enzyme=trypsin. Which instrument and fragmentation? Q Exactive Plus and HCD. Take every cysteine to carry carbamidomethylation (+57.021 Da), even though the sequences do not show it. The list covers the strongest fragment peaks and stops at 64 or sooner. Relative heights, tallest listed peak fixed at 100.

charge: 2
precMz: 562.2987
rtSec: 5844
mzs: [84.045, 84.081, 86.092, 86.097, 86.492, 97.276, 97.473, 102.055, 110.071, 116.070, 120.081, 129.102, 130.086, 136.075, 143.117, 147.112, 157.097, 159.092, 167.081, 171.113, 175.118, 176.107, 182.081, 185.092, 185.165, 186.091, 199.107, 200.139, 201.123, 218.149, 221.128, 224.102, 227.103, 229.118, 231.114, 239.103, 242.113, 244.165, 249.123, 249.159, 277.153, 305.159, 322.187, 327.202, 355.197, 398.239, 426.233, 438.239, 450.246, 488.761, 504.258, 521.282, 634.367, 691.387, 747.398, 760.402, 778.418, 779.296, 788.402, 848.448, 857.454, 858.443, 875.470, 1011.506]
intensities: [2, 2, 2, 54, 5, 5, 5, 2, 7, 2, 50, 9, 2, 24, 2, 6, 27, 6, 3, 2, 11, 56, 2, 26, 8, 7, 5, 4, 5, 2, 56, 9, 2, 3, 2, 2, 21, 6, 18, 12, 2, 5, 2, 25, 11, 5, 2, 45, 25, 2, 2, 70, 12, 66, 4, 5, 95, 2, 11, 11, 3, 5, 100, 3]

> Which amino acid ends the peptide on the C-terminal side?
Arginine, R.

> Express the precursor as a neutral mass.
Neutral mass = 2 × (m/z − 1.00728) = 1122.583 Da.

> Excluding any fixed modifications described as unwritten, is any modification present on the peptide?
None to report.

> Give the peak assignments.
86.10: Imm-L/I
120.08: Imm-F
143.12: internal GI-CO
157.10: internal PS-CO
167.08: internal PS-H2O
171.11: internal GI
175.12: y1
185.09: internal PS
199.11: internal TP
221.13: a2
224.10: internal PSG-H2O
231.11: b2-H2O
242.11: internal PSG
249.12: b2
305.16: y2-NH3
322.19: y2
355.20: internal PSGI
426.23: internal PSGIA
438.24: y9++
450.25: y4
488.76: y10++
504.26: y5-NH3
521.28: y5
634.37: y6
691.39: y7
760.40: y8-H2O
778.42: y8
857.45: y9-H2O
858.44: y9-NH3
875.47: y9

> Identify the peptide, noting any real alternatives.
FTPSGIAGAFR
Certainty: 99%

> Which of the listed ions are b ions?
b2.

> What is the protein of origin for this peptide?
ATP synthase F(0) complex subunit f, mitochondrial (Atp5mf, P56135), residues 29 to 39.

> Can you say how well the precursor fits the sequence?
Calculated m/z: 562.2984; error: +0.6 ppm.